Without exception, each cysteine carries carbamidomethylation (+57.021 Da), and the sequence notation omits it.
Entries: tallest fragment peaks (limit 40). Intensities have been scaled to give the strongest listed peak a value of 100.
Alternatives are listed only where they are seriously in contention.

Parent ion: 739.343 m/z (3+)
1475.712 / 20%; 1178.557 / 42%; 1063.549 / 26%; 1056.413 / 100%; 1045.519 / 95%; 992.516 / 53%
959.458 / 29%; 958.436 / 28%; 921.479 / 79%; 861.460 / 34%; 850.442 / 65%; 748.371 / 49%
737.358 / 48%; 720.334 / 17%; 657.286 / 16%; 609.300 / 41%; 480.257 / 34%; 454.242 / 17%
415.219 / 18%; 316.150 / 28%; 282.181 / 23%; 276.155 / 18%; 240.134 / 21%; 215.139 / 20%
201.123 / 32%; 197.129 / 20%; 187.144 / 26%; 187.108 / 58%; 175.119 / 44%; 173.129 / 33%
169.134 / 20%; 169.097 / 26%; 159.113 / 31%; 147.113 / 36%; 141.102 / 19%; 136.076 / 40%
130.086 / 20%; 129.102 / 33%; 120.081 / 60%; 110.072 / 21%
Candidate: RDS[Phospho]LEFGGGGPAAALQEYAAR (confidence 0.80) / other (confidence 0.20)
Fragment annotation: 1056.413 b10 | 921.479 y8 | 850.442 y7 | 120.081 imm. F | 992.516 y9 | 737.358 y6 | 175.119 y1 | 609.300 y5 | 136.076 imm. Y | 480.257 y4 | 958.436 b10-H3PO4 | 1063.549 y10 | 169.097 internal PA | 240.134 internal PAA | 141.102 internal PA-CO | 720.334 y6-NH3 | 454.242 b4-H3PO4

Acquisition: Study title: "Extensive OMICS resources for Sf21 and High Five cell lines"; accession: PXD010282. The study covers Spodoptera frugiperda and Trichoplusia ni. The sample: strain: Sf21; material: cells; extract: tryptic peptides, high pH reversed-phase prefractionated; method: MaxQuant Andromeda peak list, HCD FTMS. Enzyme used for proteolysis: trypsin. The software merged each recognised isotope cluster into one peak at charge 1.